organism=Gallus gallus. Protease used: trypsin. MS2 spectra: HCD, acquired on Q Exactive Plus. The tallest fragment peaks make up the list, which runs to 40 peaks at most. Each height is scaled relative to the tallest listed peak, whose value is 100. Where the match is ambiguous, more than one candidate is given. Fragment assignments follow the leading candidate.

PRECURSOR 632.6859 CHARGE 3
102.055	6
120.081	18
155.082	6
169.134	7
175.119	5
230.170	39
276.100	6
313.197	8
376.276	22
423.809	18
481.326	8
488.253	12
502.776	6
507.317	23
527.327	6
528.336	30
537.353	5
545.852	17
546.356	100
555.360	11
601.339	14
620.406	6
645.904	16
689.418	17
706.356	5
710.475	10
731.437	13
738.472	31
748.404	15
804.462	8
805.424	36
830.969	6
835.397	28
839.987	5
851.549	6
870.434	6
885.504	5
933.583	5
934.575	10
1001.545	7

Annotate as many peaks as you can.
376.276 y1+
507.317 y2+
620.406 y3+
488.253 b2+
601.339 b3+
748.404 b4+
805.424 b5+
1001.545 b7+
731.437 y4-NH3+
102.055 E immonium
120.081 F immonium
230.170 tag ion

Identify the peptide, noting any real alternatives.
[+229.1629]-EEIFGPVM[+15.9949]QIMK[+229.1629]
Assignment confidence: 99%

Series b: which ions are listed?
b2, b3, b4, b5 and b7.